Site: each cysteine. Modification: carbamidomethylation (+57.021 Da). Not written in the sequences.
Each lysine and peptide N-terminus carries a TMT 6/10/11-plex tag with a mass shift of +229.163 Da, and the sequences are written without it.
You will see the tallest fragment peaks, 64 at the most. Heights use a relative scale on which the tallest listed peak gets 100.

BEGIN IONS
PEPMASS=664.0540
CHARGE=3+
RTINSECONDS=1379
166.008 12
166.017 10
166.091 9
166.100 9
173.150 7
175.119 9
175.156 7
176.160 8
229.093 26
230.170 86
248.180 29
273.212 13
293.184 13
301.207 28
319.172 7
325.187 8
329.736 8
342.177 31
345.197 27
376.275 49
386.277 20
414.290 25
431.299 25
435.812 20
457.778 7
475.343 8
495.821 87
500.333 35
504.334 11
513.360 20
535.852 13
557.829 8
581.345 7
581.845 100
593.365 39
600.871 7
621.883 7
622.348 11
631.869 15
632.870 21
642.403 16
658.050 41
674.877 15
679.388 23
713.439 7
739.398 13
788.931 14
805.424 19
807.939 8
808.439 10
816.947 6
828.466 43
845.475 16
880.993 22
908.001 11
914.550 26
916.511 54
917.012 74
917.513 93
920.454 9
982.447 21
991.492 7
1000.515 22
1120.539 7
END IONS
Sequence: KALVEADGDEQK, 0.99
Modified residues: only the fixed ones; Chemical formula: C78[13C]12H151N18[15N]3O28; Calculated monoisotopic mass: 1989.1351 Da; Precursor mass error: +2.5 ppm; From protein: Elongation factor Ts (tsf, A0A6P1ZKE4); Species: Oceanidesulfovibrio marinus; Residues whose order the peaks leave open: K1-A2, G8-D9
Interpreted peaks: 230.170 = cleaved tag, 376.275 = y1, 658.050 = precursor-H2O+++, 593.365 = b7++, 500.333 = b5++, 679.388 = b9++, 386.277 = b3++, 435.812 = b4++, 805.424 = y5, 535.852 = b6++, 504.334 = y2, 808.439 = b11++ 13C, 920.454 = y6, 807.939 = b11++, 329.736 = b2++, 991.492 = y7, 1120.539 = y8

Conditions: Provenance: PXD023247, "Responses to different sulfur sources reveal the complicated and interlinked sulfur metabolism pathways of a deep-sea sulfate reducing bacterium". The sample comes from Oceanidesulfovibrio marinus. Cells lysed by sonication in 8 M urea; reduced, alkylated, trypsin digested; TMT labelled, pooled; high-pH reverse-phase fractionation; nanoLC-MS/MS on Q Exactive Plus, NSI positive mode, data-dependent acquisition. The sample: run type: fraction series; strain: CS1; material: cells. Proteolytic enzyme: trypsin. The fragmentation method was HCD, and the measurements were made on Q Exactive Plus.